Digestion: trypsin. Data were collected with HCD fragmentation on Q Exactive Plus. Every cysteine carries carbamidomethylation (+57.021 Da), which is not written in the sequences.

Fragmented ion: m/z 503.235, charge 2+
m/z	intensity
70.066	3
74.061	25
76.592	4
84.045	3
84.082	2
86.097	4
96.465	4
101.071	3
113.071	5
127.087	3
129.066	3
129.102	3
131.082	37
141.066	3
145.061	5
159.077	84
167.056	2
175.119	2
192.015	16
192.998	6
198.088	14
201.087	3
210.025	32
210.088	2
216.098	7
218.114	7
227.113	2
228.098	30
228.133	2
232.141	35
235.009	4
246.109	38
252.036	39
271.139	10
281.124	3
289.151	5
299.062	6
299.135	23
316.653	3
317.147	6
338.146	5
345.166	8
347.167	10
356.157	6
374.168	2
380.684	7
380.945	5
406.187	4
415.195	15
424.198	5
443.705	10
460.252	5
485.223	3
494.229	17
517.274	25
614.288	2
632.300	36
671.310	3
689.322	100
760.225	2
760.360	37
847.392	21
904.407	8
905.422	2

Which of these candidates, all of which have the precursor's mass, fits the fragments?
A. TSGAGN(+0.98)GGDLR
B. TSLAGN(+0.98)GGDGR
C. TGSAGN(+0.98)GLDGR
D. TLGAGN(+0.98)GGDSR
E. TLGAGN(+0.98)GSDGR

The answer is C, TGSAGN(+0.98)GLDGR. A count of matched b and y ions gives 13 for A, 4 for B, 18 for C, 2 for D and 4 for E.

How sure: high
Ions assigned:
  74.061 a1
  86.097 L/I immonium
  101.071 internal-AG-28
  129.066 internal-AG
  131.082 a2
  141.066 b2-18
  145.061 internal-GS
  159.077 b2
  175.119 y1
  198.088 internal-GSA-18
  216.098 internal-GSA
  218.114 a3
  228.098 b3-18
  232.141 y2
  246.109 b3
  289.151 a4
  299.135 b4-18
  316.653 y6^2+
  317.147 b4
  345.166 y7^2+
  347.167 y3
  356.157 b5-18
  374.168 b5
  380.684 y8^2+
  415.195 y9-18^2+
  424.198 y9^2+
  443.705 y10-18^2+
  460.252 y4
  494.229 p-18^2+
  517.274 y5
  614.288 y6-18
  632.300 y6
  671.310 y7-18
  689.322 y7
  760.360 y8
  847.392 y9
  904.407 y10